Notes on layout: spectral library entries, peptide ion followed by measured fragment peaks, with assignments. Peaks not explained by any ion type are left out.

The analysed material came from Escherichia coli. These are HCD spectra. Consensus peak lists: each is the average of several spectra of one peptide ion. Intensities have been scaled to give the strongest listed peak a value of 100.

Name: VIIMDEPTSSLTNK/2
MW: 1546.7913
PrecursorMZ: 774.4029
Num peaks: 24
129.102 16 y1-H2O
147.113 9 y1
185.165 79 a2
213.160 100 b2
217.137 21 IM-CO internal
245.077 7 DE internal
245.131 8 IM internal
261.155 8 y2
326.244 21 b3
360.159 13 IMD internal
362.203 13 y3
376.117 7 MDE internal
475.288 7 y4
562.321 8 y5
649.353 9 y6
829.440 6 y8-H2O
830.432 6 y8-NH3
847.452 55 y8
958.483 8 y9-H2O
968.474 7 b9-H2O
976.496 13 y9
1091.522 30 y10
1222.563 25 y11
1335.647 15 y12
P(correct): 0.99

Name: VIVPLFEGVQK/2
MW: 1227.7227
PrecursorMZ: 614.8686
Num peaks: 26
86.097 50 Imm-L/I
101.072 4 Imm-Q
102.055 4 Imm-E
120.081 13 Imm-F
129.103 7 y1-H2O
147.113 5 y1
169.134 4 VP-CO internal
183.150 18 PL-CO internal
185.166 68 a2
197.129 5 VP internal
211.145 13 PL internal
213.161 100 b2
258.146 6 y2-NH3
275.173 5 y2
312.229 6 b3
358.214 4 PLF internal
431.263 11 y4
459.260 32 y8^2
487.257 4 PLFE internal
508.794 4 y9^2
544.279 5 PLFEG internal
560.307 8 y5
707.376 25 y6
820.460 11 y7
917.513 57 y8
1016.579 11 y9
P(correct): 0.99